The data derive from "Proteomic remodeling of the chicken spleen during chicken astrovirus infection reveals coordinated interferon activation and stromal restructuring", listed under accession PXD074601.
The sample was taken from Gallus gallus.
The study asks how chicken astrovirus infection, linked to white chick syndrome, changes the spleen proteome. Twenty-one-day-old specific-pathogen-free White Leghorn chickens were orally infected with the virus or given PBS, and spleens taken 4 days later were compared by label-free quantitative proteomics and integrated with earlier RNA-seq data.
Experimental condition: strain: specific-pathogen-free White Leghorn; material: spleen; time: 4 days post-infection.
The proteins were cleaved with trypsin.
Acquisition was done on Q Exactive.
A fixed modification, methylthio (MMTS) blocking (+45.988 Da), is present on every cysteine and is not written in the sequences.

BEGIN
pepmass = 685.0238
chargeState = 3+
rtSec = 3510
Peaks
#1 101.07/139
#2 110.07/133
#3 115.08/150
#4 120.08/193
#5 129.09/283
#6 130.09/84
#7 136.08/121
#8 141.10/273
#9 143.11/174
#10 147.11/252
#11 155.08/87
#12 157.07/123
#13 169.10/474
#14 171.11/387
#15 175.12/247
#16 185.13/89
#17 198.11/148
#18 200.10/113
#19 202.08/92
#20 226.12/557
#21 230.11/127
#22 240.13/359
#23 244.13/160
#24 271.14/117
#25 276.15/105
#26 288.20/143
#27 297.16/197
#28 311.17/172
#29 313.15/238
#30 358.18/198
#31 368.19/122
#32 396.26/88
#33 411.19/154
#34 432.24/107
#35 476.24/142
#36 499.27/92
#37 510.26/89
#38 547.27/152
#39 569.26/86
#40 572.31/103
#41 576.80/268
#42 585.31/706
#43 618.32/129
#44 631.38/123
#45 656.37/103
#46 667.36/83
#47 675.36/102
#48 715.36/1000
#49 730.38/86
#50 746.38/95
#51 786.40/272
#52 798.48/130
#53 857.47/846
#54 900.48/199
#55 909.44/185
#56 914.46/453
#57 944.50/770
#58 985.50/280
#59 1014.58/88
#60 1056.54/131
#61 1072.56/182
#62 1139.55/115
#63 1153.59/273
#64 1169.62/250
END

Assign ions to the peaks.
y4+: 476.24
y5+: 547.27
y6+: 618.32
y7+: 715.36
y7++: 358.18
y8+: 786.40
y10+: 914.46
y11+: 985.50
y12+: 1056.54
y13+: 1153.59
b7+: 572.31
b11+: 900.48
internal AAG: 200.10
internal GVS-H2O: 226.12
internal SAA: 230.11
internal AAP: 240.13
internal GVS: 244.13
internal PAAG: 297.16
internal AAPA: 311.17
internal PAAGA: 368.19
internal PAAAEE: 569.26

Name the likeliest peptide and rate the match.
VAVSTGGVSAAPAAGAAPAAAEEK 99%

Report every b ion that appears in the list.
b7 and b11.